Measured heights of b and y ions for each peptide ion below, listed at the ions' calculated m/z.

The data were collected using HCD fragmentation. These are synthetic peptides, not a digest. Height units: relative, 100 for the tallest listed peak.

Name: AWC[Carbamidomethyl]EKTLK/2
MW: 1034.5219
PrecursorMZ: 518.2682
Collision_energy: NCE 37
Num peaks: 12
147.113 39 y1
258.124 33 b2
260.197 9 y2
361.245 23 y3
389.710 8 y6²⁺
482.750 14 y7²⁺
489.340 18 y4
618.382 23 y5
776.340 4 b6
778.413 100 y6
889.424 2 b7
964.492 5 y7

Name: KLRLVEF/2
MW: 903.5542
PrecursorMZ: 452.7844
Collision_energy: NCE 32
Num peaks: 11
166.086 100 y1
256.189 2 b4²⁺
295.129 4 y2
305.724 11 b5²⁺
370.245 21 b6²⁺
398.287 10 b3
511.371 13 b4
610.440 44 b5
663.382 29 y5
739.482 61 b6
776.466 76 y6

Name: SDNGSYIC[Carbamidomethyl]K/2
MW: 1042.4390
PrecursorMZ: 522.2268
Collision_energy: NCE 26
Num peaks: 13
147.113 24 y1
203.066 36 b2
307.143 100 y2
317.109 5 b3
374.131 7 b4
420.228 27 y3
421.197 10 y7²⁺
583.291 29 y4
670.323 17 y5
727.344 41 y6
737.310 7 b7
841.387 53 y7
956.414 4 y8

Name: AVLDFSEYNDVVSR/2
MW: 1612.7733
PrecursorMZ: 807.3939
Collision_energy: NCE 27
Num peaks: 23
171.113 55 b2
175.119 4 y1
262.151 20 y2
284.197 14 b3
361.219 19 y3
399.224 24 b4
460.288 12 y4
546.292 9 b5
575.315 9 y5
608.286 9 y10²⁺
633.324 4 b6
665.799 1 y11²⁺
689.358 26 y6
722.341 13 y12²⁺
762.367 3 b7
852.421 53 y7
925.430 2 b8
981.464 40 y8
1068.496 100 y9
1154.500 2 b10
1215.564 48 y10
1330.591 62 y11
1443.675 25 y12